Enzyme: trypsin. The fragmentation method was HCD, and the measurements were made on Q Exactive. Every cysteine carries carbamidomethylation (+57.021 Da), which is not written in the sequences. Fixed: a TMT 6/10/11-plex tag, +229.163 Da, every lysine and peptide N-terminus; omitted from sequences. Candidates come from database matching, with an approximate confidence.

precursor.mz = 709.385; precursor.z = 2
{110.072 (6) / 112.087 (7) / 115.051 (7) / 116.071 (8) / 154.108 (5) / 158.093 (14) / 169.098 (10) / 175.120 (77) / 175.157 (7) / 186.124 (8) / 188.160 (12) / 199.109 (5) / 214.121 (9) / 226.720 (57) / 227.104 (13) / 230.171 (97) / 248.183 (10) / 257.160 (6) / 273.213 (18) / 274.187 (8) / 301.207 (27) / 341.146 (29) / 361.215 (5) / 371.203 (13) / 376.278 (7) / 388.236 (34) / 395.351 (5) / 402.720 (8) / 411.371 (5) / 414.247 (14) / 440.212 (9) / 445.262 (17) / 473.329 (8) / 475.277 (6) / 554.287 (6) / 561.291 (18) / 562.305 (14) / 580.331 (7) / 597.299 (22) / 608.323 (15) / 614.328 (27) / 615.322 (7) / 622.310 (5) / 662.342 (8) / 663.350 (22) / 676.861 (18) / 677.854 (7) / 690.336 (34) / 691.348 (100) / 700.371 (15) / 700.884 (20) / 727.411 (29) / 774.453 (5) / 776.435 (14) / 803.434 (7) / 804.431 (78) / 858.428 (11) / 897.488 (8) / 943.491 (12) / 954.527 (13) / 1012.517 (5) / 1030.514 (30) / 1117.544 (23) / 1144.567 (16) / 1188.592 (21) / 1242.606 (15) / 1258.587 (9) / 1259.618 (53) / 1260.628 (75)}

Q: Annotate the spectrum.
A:
mz,ion
691.35,b5
230.17,intact tag
804.43,b6
175.12,y1
388.24,b2
1030.51,b8
727.41,y6
341.15,int PEN
301.21,b1
614.33,y5
1117.54,y10
597.30,y5-NH3
663.35,a5
700.88,prec-H2O²⁺ 13C
273.21,a1
1144.57,b9
700.37,prec-H2O²⁺
776.44,a6
562.31,b4
158.09,y1-NH3
227.10,int PE
371.20,y3-NH3
943.49,y8
214.12,int NV
440.21,int PENV
186.12,int NV-CO
274.19,y2
112.09,Imm-R-NH3
615.32,y5 13C
257.16,y2-NH3
475.28,b3
1012.52,b8-H2O
199.11,int PE-CO

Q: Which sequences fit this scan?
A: ASSSELPENVR
Confidence in the match: 99%

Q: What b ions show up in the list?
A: b1, b2, b3, b4, b5, b6, b8 and b9.